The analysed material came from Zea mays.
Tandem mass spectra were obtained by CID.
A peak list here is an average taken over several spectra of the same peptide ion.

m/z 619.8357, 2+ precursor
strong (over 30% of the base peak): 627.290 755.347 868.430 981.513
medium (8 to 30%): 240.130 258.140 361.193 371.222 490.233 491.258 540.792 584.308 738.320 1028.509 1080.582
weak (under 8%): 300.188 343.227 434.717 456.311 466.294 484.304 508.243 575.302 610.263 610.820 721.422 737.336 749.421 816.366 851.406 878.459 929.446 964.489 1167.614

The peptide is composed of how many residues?
The peptide has 10 residues.

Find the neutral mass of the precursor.
1237.657 Da, i.e. (m/z − 1.00728) × 2.

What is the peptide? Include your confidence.
#1 ASVLIQHEWR, firm, 99%

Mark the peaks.
361.19: y2; 490.23: y3; 627.29: y4; 755.35: y5; 868.43: y6; 434.72: y6++; 981.51: y7; 491.26: y7++; 1080.58: y8; 540.79: y8++; 1167.61: y9; 584.31: y9++; 258.14: b3; 371.22: b4; 484.30: b5; 749.42: b7; 878.46: b8; 610.26: y4-NH3; 737.34: y5-H2O; 738.32: y5-NH3; 851.41: y6-NH3; 964.49: y7-NH3; 575.30: y9-H2O++; 240.13: b3-H2O; 466.29: b5-H2O; 343.23: a4; 456.31: a5; 721.42: a7; 610.82: precursor-H2O++; 300.19: internal SVL; 508.24: internal IQHE